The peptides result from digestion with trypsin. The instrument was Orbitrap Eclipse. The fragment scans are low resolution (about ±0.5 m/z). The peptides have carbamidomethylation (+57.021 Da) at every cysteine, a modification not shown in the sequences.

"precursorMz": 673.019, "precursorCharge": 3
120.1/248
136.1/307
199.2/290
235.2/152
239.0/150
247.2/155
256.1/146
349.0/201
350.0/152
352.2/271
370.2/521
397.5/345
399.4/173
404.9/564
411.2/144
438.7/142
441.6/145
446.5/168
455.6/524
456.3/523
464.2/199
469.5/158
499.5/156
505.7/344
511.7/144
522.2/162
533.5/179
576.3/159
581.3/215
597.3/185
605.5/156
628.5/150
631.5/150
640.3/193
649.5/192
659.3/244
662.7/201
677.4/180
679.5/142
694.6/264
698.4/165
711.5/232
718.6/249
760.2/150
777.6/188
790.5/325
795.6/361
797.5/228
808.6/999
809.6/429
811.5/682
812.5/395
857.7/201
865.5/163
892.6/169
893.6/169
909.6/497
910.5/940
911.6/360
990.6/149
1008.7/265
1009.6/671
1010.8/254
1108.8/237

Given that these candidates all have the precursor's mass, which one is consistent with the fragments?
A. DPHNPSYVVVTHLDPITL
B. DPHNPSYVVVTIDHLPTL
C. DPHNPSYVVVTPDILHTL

Option C. b and y ions matched in the spectrum: 15 for A, 15 for B and 17 for C.

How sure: secure, 99%
Fragment assignments:
136.1	Y immonium
352.2	y3-H2O+
370.2	y3+
404.9	y7++
455.6	y8++ or b8++
464.2	b4+
505.7	b9++
605.5	b11++
711.5	y6+ or b13++
777.6	y14++
808.6	y7+
809.6	y7+ iso1
811.5	b7+
812.5	b7+ iso1
909.6	y8+
910.5	b8+
911.6	b8+ iso1
1008.7	y9+
1009.6	b9+
1010.8	b9+ iso1
1108.8	b10+